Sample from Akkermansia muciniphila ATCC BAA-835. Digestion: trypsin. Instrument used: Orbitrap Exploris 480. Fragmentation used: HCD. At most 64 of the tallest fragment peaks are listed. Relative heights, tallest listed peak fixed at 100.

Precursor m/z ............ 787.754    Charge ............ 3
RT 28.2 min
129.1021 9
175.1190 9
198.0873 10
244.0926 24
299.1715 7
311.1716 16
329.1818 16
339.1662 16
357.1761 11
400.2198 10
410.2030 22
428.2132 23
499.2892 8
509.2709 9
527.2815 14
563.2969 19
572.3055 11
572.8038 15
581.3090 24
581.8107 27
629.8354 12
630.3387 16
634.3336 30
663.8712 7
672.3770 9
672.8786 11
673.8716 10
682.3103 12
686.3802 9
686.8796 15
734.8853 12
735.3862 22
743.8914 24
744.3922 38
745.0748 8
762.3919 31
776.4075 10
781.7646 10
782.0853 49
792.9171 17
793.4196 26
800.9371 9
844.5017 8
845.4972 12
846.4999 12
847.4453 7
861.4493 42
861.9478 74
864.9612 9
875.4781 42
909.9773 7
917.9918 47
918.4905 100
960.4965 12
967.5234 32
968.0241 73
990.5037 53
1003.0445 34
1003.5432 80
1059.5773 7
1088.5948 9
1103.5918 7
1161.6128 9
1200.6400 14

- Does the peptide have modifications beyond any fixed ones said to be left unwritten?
  No, none.

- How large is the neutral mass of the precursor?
  2360.240 Da [(m/z − 1.00728) × 3].

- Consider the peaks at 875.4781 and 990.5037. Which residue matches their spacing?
  The spacing comes out at 115.0256. That corresponds to aspartate (D), residue mass 115.0269.

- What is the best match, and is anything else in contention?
  EGGLAVIHRNNPIDIQAAMVSR
Assignment confidence: 99%

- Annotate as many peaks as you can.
  918.4905 [y16++ iso1] | 1003.5432 [y18++ iso1] | 861.9478 [y15++ iso1] | 990.5037 [y9+] | 782.0853 [p-NH3+++] | 917.9918 [y16++] | 875.4781 [y8+] | 861.4493 [y15++] | 744.3922 [b14++ iso1] | 1003.0445 [y18++] | 967.5234 [y17++] | 762.3919 [y7+] | 634.3336 [y6+] | 581.8107 [b11++ iso1] | 793.4196 [y14++ iso1] | 581.3090 [b11++] | 244.0926 [b3+] | 743.8914 [b14++] | 428.2132 [b5+] | 410.2030 [b5-H2O+] | 735.3862 [b14-H2O++ iso1] | 563.2969 [y5+] | 792.9171 [y14++] | 329.1818 [a4+] | 339.1662 [b4-H2O+] | 630.3387 [b12++ iso1] | 572.8038 [b11-H2O++ iso1] | 1200.6400 [y11+] | 527.2815 [b6+] | 734.8853 [b14-H2O++] | 629.8354 [b12++] | 357.1761 [b4+] | 572.3055 [b11-H2O++] | 400.2198 [a5+] | 509.2709 [b6-H2O+] | 1161.6128 [b11+] | 175.1190 [y1+] | 686.3802 [b13++] | 499.2892 [a6+] | 1103.5918 [y10+] | 1059.5773 [y19++] | 299.1715 [internal GGLA]

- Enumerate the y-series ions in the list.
  y1, y5, y6, y7, y8, y9, y10, y11, y14, y15, y16, y17, y18 and y19.

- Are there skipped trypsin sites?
  missed=1; after R9.

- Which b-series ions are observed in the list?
  b3, b4, b5, b6, b11, b12, b13 and b14.